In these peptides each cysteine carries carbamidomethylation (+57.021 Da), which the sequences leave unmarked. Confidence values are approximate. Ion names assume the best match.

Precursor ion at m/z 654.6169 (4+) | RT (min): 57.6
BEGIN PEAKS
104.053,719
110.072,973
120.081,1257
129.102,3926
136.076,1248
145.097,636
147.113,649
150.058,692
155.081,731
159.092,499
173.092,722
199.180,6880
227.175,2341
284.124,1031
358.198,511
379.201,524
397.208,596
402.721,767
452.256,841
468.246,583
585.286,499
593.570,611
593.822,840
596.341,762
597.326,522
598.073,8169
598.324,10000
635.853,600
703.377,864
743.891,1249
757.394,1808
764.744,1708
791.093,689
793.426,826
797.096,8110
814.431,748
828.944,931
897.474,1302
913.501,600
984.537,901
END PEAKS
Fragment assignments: y(1) = 147.11, y(5) = 585.29, y(7) = 814.43, y(8) = 913.50, y(9) = 984.54, y(12)^2 = 635.85, y(14)^2 = 743.89, y(15)^2 = 793.43, y(16)^2 = 828.94, y(17)^2 = 897.47, y(22)^3 = 764.74, y(23)^3 = 797.10, y(23)^4 = 598.07, b(2) = 227.18, y(1)-H2O = 129.10, a(2) = 199.18, internal PG = 155.08, internal PGE = 284.12, internal LPGE = 397.21, internal PGELA = 468.25, internal PGELAK = 596.34, Imm-H = 110.07, Imm-Y = 136.08, y(23)^4+i = 598.32
Suggested sequence: LLPGELAKHAVSEGTKAVTKYTSSK
P(correct): 0.99
Other possibilities: none in contention
Modifications: none
Elemental formula: C116H195N31O37
Calculated mass: 2614.4330 Da
Intensity explained: 82%

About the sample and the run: organism=Homo sapiens. Experimental condition: material: ejaculated spermatozoa. Note that fragmentation was by HCD.